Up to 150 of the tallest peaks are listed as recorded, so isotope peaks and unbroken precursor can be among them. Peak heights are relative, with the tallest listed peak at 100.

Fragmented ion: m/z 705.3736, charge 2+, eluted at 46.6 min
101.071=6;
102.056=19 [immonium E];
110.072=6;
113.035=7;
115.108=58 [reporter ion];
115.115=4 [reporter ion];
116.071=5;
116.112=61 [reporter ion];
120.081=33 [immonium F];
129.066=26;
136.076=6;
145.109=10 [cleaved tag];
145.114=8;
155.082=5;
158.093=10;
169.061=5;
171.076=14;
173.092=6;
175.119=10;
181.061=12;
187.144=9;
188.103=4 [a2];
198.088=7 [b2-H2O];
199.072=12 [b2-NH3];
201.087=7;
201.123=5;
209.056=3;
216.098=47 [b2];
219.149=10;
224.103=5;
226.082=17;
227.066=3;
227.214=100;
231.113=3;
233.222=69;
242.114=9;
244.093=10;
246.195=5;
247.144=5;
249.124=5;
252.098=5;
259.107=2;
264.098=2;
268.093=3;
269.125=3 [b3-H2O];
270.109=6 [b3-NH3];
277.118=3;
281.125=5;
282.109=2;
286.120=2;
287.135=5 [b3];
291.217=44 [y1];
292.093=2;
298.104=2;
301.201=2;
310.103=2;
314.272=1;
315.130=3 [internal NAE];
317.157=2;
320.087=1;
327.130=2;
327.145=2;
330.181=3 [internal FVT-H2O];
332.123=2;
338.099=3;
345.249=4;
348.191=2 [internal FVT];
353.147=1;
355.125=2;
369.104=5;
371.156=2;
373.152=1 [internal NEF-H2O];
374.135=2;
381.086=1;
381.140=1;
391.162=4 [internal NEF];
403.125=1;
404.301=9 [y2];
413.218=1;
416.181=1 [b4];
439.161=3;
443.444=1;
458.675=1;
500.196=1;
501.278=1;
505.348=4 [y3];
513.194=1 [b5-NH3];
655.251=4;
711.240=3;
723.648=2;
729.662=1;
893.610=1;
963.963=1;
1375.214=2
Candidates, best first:
1) TNAENEFVTIK(itraq4) [very strong, 99%]
Molecular formula: C59[13C]3H100N15[15N]O21; Theoretical neutral mass: 1408.7320 Da; Explained intensity: 42%; Bonds covered: 6 of 10; Measured neutral mass: 1408.733 Da

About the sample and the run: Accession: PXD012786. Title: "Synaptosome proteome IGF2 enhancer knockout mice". Sample species: Mus musculus. Striatal synaptosomes isolated by sucrose gradient, run briefly into SDS-PAGE, in-gel trypsin digestion, iTRAQ 4-plex labelling, high-pH reverse-phase fractionation (8 fractions), nano-LC-MS/MS on Q Exactive HF-X, data-dependent acquisition. Sample conditions: strain: 129S1 background; material: striatal synaptosomes; itraq channels: wild type and Igf2 enhancer knockout striatum pools. Protease used: trypsin.